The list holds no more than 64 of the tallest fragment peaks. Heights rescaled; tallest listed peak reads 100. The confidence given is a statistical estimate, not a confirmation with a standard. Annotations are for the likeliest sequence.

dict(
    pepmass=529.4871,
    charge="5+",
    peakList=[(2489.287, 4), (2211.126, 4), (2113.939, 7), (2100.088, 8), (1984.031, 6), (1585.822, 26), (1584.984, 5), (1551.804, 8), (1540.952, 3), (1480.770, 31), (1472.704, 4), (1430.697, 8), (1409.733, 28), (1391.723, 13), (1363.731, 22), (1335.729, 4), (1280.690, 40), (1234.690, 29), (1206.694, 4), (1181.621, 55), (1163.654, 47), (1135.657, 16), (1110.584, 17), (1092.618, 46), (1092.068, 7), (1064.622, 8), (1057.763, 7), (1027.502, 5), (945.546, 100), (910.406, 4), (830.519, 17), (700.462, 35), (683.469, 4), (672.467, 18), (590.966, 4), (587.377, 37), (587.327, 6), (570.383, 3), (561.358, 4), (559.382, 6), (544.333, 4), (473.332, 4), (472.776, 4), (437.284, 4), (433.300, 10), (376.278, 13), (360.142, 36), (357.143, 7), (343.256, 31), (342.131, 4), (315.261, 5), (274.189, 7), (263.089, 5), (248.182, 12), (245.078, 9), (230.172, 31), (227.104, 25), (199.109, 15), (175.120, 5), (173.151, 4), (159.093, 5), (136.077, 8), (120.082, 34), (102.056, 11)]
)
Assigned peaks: -
Call: unassigned

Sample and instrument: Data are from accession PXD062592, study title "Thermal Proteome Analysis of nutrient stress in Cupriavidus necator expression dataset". The sample was sourced from Cupriavidus necator H16. The peptides come from proteins digested with trypsin. Spectrometer: Q Exactive. Fragments with a clear isotope pattern were recalculated as singly charged ions.